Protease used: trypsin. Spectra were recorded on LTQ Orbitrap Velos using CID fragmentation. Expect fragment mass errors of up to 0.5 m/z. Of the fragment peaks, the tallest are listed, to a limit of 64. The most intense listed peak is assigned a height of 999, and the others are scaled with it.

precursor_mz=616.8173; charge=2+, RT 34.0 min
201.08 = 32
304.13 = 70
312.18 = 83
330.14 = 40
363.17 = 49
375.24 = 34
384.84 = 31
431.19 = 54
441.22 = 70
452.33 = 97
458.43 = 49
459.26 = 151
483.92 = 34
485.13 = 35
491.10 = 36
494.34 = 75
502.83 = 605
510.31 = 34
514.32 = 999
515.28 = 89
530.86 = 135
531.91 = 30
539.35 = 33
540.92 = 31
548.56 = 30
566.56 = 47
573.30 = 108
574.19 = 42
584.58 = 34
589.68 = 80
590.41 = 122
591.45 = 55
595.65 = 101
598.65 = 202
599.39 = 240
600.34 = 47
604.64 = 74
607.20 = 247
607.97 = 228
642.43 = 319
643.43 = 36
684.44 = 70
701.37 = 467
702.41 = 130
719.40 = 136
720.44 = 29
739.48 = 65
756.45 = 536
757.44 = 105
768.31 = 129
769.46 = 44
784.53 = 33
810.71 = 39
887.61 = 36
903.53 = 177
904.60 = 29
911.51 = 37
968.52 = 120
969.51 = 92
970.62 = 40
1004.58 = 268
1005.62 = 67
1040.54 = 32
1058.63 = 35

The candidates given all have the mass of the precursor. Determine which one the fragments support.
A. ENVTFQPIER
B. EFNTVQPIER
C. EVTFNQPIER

C fits best. Matches (b and y ions) = 6 for A, 6 for B and 12 for C.

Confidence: 0.99
Assignments:
201.08,a2
304.13,y2
312.18,b3-H2O
330.14,b3
452.33,y7(2+)
459.26,b4-H2O
502.83,y8(2+)
514.32,y4
515.28,y4 isotope
573.30,b5-H2O
574.19,b5-H2O isotope
642.43,y5
643.43,y5 isotope
701.37,b6-H2O
702.41,b6-H2O isotope
719.40,b6
720.44,b6 isotope
739.48,y6-NH3
756.45,y6
757.44,y6 isotope
903.53,y7
904.60,y7 isotope
911.51,b8-H2O
1004.58,y8
1005.62,y8 isotope
1040.54,b9-H2O
1058.63,b9